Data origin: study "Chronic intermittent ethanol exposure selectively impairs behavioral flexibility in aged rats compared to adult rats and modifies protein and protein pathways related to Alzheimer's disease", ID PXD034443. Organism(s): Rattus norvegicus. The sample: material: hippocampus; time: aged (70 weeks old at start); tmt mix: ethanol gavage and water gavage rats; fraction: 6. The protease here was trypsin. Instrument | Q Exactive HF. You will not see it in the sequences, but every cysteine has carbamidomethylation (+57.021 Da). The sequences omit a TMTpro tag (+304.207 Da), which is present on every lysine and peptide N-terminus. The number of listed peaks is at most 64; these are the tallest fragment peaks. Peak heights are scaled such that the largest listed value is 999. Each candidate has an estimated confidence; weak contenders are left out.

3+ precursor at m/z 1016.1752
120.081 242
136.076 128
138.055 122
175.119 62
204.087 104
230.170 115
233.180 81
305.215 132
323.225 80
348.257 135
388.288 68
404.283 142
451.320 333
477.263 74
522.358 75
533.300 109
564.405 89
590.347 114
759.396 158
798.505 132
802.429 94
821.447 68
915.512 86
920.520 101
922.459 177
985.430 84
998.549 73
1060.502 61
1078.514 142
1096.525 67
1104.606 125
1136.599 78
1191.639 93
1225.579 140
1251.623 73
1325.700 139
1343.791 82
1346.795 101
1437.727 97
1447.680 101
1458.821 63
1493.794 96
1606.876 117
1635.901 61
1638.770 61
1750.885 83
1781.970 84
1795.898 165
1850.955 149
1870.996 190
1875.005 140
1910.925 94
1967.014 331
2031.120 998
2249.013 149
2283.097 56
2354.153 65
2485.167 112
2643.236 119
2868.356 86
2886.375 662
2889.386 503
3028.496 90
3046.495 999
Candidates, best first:
  VSCLGVTDDGMAVATGSWDSFLK plus a sodium ion in place of a proton (+21.982 Da), site not determined: 40%
Assigned peaks:
451.320 → y1 +K
564.405 → y2 +L
798.505 → y4 +SF
1437.727 → y10
1795.898 → y14
1910.925 → y15 +D
2283.097 → y19
2643.236 → y22 +SCL
404.283 → b1 +V
821.447 → b5
920.520 → b6 +V
1136.599 → b8 +TD
1251.623 → b9 +D
2249.013 → b19
3046.495 → precursor
120.081 → imm(F)
305.215 → cleaved tag